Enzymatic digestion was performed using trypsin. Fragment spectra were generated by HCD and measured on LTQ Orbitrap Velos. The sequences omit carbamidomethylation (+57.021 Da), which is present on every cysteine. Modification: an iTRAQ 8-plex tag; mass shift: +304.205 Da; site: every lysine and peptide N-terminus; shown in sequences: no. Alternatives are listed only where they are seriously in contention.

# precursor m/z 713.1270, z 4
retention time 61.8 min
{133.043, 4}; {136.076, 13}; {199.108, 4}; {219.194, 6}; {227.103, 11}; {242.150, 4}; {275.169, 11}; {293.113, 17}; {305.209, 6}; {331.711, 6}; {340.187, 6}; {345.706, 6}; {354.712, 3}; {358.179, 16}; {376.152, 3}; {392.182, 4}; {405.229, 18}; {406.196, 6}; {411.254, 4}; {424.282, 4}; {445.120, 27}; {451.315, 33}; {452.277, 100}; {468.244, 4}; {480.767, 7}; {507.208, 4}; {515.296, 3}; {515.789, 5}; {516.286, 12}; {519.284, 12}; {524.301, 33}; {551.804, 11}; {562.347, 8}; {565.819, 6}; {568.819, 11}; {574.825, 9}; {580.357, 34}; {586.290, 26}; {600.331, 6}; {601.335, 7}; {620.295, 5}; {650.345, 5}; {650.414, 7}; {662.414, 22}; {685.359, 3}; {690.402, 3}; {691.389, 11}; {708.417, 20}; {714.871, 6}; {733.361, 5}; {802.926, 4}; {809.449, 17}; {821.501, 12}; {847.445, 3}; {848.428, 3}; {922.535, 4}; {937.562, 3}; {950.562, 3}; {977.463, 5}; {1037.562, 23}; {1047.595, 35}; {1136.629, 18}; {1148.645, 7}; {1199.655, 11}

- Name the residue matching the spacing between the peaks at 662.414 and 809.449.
  Here the gap is 147.035, a match for methionine (M) with oxidation with its residue mass of 147.035.

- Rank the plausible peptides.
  {"FPLM[Oxidation]LDVYELCTPELQEK": "99%"}

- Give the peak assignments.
    133.043 Imm-C(cam)
  136.076 Imm-Y
  199.108 internal TP
  227.103 internal PE
  242.150 internal LQ
  293.113 internal YE
  305.209 whole tag
  340.187 internal PEL
  345.706 y(3)-H2O++
  354.712 y(3)++
  358.179 internal PLM[Oxidation]
  376.152 internal M[Oxidation]LD
  392.182 internal VYE
  406.196 internal YEL
  411.254 y(4)++
  424.282 a(1)+
  451.315 y(1)+
  452.277 b(1)+
  468.244 internal PELQ
  507.208 internal DVYE
  515.296 y(6)-H2O++
  515.789 y(6)-NH3++
  524.301 y(6)++
  562.347 y(2)-H2O+
  565.819 y(7)-H2O++
  574.825 y(7)++
  580.357 y(2)+
  586.290 internal PLM[Oxidation]LD
  662.414 b(3)+
  685.359 internal PLM[Oxidation]LDV
  690.402 y(3)-H2O+
  691.389 y(3)-NH3+
  708.417 y(3)+
  809.449 b(4)+
  821.501 y(4)+
  848.428 y(11)-H2O++
  922.535 b(5)+
  1037.562 b(6)+
  1047.595 y(6)+
  1136.629 b(7)+
  1148.645 y(7)+